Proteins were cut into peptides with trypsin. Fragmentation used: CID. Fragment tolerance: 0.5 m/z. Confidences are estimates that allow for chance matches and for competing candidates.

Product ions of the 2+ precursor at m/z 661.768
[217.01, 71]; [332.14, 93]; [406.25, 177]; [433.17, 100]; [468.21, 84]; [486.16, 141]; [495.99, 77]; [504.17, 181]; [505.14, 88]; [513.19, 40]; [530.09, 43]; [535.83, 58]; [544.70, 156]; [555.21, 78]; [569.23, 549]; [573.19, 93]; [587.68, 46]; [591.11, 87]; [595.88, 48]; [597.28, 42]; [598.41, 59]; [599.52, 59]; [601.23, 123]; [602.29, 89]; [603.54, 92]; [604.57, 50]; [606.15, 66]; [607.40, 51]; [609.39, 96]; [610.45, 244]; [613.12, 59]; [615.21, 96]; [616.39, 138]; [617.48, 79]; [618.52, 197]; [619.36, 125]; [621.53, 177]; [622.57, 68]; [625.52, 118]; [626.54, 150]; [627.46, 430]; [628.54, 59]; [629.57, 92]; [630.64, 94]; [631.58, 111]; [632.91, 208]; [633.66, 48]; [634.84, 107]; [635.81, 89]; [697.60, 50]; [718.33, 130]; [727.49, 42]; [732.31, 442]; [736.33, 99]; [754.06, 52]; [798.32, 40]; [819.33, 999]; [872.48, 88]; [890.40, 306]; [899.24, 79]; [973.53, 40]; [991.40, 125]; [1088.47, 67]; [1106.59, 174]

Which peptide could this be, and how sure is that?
{"SEDTASYYC[Carbamidomethyl]AR": "confident, 99%"}

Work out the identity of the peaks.
217.01 -> b2, 332.14 -> b3, 406.25 -> y3, 433.17 -> b4, 486.16 -> b5-H2O, 504.17 -> b5, 569.23 -> y4, 573.19 -> b6-H2O, 591.11 -> b6, 609.39 -> y10-H2O^2, 618.52 -> y10^2, 732.31 -> y5, 736.33 -> b7-H2O, 819.33 -> y6, 890.40 -> y7, 973.53 -> y8-H2O, 991.40 -> y8, 1088.47 -> y9-H2O, 1106.59 -> y9

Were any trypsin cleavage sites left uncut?
No missed sites.

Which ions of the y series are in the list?
y3, y4, y5, y6, y7, y8, y9 and y10.

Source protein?
Ig-like domain-containing protein (A0ABK0L835, Rattus norvegicus), residues 88 to 98.

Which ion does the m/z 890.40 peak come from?
The signal at m/z 890.40 corresponds to y7, namely the last 7 residues (ASYYCAR), charge 1+.